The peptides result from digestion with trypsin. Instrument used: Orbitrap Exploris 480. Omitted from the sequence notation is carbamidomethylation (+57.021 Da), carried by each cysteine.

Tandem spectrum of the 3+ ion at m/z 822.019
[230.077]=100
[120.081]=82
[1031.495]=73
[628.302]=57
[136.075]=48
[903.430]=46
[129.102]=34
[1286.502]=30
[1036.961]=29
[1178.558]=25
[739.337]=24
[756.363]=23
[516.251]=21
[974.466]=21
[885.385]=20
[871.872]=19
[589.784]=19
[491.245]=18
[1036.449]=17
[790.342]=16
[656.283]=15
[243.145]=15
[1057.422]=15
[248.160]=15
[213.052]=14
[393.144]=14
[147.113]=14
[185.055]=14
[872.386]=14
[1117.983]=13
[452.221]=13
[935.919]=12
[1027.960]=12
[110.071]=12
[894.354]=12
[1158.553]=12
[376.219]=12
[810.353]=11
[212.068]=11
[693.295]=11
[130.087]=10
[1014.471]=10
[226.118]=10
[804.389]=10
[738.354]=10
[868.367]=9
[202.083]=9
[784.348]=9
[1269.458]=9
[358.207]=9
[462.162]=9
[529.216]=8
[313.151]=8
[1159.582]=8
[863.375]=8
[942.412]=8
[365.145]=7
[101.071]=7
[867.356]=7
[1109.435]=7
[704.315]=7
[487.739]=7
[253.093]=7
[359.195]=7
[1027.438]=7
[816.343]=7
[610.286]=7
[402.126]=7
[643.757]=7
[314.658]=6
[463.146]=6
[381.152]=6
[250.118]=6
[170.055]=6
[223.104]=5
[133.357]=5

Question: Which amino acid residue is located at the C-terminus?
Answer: Lysine, i.e. K.

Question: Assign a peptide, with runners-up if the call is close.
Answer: DNYSNKYGDNDFGAFQHDQTK
Confidence: 99%

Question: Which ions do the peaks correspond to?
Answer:
- y1, 147.113
- y2, 248.160
- y3, 376.219
- y4, 491.245
- y5, 628.302
- y5^2+, 314.658
- y6, 756.363
- y7, 903.430
- y7^2+, 452.221
- y8, 974.466
- y8^2+, 487.739
- y9, 1031.495
- y9^2+, 516.251
- y10, 1178.558
- y10^2+, 589.784
- y12^2+, 704.315
- y14^2+, 790.342
- y15^2+, 871.872
- y16^2+, 935.919
- y18^2+, 1036.449
- y19^2+, 1117.983
- b2, 230.077
- b3, 393.144
- b7, 885.385
- b9, 1057.422
- b9^2+, 529.216
- b11, 1286.502
- b11^2+, 643.757
- y1-H2O, 129.102
- y1-NH3, 130.087
- y3-H2O, 358.207
- y3-NH3, 359.195
- y5-H2O, 610.286
- y6-H2O, 738.354
- y6-NH3, 739.337
- y9-NH3, 1014.471
- y15-NH3^2+, 863.375
- y18-H2O^2+, 1027.438
- y18-NH3^2+, 1027.960
- b2-H2O, 212.068
- b2-NH3, 213.052
- b4-H2O, 462.162
- b4-NH3, 463.146
- b7-H2O, 867.356
- b11-NH3, 1269.458
- a2, 202.083
- a3, 365.145
- precursor-NH3^3+, 816.343
- int. NK, 243.145
- int. HD, 253.093
- int. QHD, 381.152
- int. GDND, 402.126
- immonium Q, 101.071
- immonium H, 110.071
- immonium F, 120.081
- immonium Y, 136.075